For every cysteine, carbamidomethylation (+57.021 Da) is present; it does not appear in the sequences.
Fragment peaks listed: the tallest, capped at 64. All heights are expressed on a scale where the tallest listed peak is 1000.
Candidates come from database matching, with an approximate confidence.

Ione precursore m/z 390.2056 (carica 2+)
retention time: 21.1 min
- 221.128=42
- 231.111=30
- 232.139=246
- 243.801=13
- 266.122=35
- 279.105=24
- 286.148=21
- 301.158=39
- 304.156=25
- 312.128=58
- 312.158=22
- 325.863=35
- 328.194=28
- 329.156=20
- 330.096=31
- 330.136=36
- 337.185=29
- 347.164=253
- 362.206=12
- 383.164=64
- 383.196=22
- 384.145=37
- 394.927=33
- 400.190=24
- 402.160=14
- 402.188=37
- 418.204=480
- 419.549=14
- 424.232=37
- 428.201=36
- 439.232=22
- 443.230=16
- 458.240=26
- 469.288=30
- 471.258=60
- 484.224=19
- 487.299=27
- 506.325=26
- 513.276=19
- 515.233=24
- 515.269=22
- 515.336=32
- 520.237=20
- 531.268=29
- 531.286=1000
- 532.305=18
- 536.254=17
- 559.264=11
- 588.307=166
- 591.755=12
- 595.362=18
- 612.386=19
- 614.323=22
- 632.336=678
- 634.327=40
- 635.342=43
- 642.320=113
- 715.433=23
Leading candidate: FTIADGR
Chance of being right: 0.99
Formula: C34H54N10O11
Mass error: -0.9 ppm
Share of listed intensity explained: 66%
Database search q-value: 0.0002
Protein's organism: Caulobacter vibrioides
Measured neutral mass: 778.397 Da
Order taken from the database: G6-R7
What each peak is: 221.13 (a2); 231.11 (b2-H2O); 232.14 (y2); 329.16 (y3-H2O); 330.14 (y3-NH3); 347.16 (y3); 362.21 (b3); 400.19 (y4-H2O); 418.20 (y4); 513.28 (y5-H2O); 531.29 (y5); 614.32 (y6-H2O); 632.34 (y6)

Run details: Organism of origin: Caulobacter vibrioides NA1000. The sample: strain: NA1000; medium: PYE. The proteins underwent trypsin digestion. The peptides were measured on timsTOF Pro.